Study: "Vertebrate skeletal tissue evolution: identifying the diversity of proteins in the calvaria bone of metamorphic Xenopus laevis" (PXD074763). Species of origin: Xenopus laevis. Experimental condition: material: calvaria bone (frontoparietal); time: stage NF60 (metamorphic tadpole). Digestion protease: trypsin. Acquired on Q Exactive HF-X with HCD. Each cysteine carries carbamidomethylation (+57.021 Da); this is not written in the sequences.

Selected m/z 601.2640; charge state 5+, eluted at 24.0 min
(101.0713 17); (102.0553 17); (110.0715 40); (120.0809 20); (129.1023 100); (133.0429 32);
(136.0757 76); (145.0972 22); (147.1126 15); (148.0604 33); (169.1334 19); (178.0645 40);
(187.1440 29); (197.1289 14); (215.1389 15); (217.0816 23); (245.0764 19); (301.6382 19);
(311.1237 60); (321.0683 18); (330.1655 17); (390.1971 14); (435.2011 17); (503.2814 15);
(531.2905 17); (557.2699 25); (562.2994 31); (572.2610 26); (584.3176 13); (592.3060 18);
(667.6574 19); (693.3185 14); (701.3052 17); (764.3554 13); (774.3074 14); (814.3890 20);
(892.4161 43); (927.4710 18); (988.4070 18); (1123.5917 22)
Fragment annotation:
147.11 y1 +K
435.20 y3 +CQ
572.26 y4 +H
701.31 y5 +E
814.39 y6 +I
927.47 y7 +L
1123.59 y9 +PV
562.30 y9^2+
667.66 y16^3+
321.07 b2 +CC
129.10 y1-H2O
133.04 a1
101.07 Imm-Q
102.06 Imm-E
110.07 Imm-H
120.08 Imm-F
Candidate peptides: {"CCTADEHQPCFDTEKPVLIEHCQK": "90%"}
Modifications: only the fixed ones | Molecular formula: C124H192N36O43S4 | Calculated monoisotopic mass: 3001.2827 Da | Matched intensity: 42% | Cleavages seen: 9 of 23 | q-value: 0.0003 | Observed mass: 3001.284 Da | Residues the ladder does not order: T3-Q8, P9-K15, P16-V17, C22-Q23